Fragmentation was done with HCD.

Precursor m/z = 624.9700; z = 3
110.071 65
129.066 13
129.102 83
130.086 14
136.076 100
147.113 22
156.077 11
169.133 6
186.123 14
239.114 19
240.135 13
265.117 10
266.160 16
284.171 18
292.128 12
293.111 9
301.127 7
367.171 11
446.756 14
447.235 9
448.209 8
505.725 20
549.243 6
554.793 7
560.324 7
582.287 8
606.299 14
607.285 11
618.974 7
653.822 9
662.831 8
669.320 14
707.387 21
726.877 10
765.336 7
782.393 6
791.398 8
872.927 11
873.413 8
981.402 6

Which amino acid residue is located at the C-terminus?
Lysine, i.e. K.

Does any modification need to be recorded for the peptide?
No modifications to list.

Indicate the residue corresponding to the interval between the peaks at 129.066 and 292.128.
Here the gap is 163.062, a match for tyrosine (Y) with its residue mass of 163.063.

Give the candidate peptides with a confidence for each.
GAYEKTDTDGKFLYHK
Confidence: fairly confident

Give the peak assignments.
136.076 is Y immonium, 129.102 is y1-H2O, 110.071 is H immonium, 147.113 is y1, 707.387 is y5, 284.171 is y2, 266.160 is y2-H2O, 130.086 is y1-NH3, 446.756 is y7^2, 186.123 is internal GK, 129.066 is b2, 292.128 is b3, 872.927 is y14^2, 726.877 is y12^2, 265.117 is internal YE-CO, 293.111 is internal YE, 447.235 is y3, 653.822 is y11-H2O^2, 662.831 is y11^2, 582.287 is y14^3, 791.398 is y13^2, 765.336 is b7, 301.127 is internal YH, 554.793 is y9^2, 560.324 is y4, 618.974 is precursor-H2O^3, 782.393 is y13-H2O^2